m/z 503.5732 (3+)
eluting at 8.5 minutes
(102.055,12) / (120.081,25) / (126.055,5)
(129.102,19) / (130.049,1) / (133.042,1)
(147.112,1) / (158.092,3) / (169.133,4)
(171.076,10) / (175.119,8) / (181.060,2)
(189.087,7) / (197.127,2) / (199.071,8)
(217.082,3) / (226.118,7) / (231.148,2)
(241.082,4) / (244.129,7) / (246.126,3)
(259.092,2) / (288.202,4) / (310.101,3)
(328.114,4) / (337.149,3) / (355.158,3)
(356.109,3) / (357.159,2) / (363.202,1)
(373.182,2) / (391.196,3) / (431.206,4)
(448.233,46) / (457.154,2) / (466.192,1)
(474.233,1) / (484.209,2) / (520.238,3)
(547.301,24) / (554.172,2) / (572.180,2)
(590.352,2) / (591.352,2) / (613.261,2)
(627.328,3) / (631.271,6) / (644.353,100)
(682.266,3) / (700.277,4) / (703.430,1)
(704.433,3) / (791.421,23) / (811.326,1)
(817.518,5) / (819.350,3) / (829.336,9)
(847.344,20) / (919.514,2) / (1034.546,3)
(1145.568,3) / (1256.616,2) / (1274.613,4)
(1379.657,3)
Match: ESEEDKFPVC[Carbamidomethyl]IR
Probability: 99%
Competing matches: none in contention
Molecular formula: C64H101N17O23S; Monoisotopic mass: 1507.6977 Da; Precursor mass error: +0.1 ppm; Intensity explained: 75%; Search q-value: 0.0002; Stretches of unproven order: none
Annotation: [(102.055, "a1+"), (120.081, "imm F"), (133.042, "imm C(cam)"), (158.092, "y1-NH3+"), (169.133, "int PV-CO"), (175.119, "y1+"), (189.087, "a2+"), (197.127, "int PV"), (199.071, "b2-H2O+"), (217.082, "b2+"), (241.082, "int EE-H2O"), (244.129, "int DK"), (259.092, "int EE"), (288.202, "y2+"), (328.114, "b3-H2O+"), (357.159, "int PVC[Carbamidomethyl]"), (391.196, "int DKF"), (431.206, "y3-NH3+"), (448.233, "y3+"), (457.154, "b4-H2O+"), (520.238, "int EDKF"), (547.301, "y4+"), (572.180, "b5-H2O+"), (627.328, "y5-NH3+"), (644.353, "y5+"), (700.277, "b6-H2O+"), (791.421, "y6+"), (847.344, "b7-H2O+"), (919.514, "y7+"), (1034.546, "y8+"), (1145.568, "y9-H2O+"), (1274.613, "y10-H2O+"), (1379.657, "y11+")]

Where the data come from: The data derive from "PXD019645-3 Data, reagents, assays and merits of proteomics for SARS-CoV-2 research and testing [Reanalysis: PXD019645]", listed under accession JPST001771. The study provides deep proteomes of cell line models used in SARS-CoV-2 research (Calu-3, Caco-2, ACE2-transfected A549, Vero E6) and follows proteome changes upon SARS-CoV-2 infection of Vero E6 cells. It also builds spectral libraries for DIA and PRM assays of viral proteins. Sample conditions: material: cells. Proteins were cut into peptides with trypsin. Instrument for these spectra: Orbitrap Fusion Lumos.